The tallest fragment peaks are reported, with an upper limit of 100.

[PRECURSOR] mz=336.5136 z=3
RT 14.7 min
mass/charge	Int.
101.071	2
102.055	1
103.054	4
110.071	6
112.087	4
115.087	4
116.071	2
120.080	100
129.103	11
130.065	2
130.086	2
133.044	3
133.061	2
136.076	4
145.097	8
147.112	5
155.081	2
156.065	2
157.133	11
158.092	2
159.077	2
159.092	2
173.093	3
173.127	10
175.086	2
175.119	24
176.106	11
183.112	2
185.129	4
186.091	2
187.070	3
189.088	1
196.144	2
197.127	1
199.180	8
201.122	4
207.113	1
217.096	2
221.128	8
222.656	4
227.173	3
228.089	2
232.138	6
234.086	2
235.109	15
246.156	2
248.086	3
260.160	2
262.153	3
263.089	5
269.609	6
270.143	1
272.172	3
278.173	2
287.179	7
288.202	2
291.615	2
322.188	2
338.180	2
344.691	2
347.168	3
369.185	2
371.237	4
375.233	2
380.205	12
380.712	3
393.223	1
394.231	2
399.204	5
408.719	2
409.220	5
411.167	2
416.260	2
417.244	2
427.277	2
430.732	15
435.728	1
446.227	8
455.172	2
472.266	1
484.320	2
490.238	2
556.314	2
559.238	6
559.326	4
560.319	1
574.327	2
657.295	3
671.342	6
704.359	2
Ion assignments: 175.119 = y1, 222.656 = y3++, 287.179 = y4++, 344.691 = y5++, 380.205 = y6++, 430.732 = y7++, 158.092 = y1-NH3, 427.277 = y3-NH3, 278.173 = y4-H2O++, 671.342 = y5-NH3, 221.128 = a2, 145.097 = internal TA-CO, 155.081 = internal TA-H2O, 159.077 = internal AD-CO, 173.093 = internal TA, 187.070 = internal AD, 102.055 = imm E, 112.087 = imm R-NH3, 120.080 = imm F
Best match: FTADELRR
Probability: 99%
Elemental formula: C43H70N14O14
Mass error: -0.6 ppm
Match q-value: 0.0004
Protein match: Elongation factor 2 (LOS1, Q9ASR1)
Observed mass: 1006.519 Da
Residues whose order the peaks leave open: L6-R7

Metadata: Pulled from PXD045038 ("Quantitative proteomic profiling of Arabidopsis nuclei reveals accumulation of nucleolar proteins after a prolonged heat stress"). The sample analysed here came from Arabidopsis thaliana. The protease used was trypsin. Instrument of acquisition: Q Exactive Plus.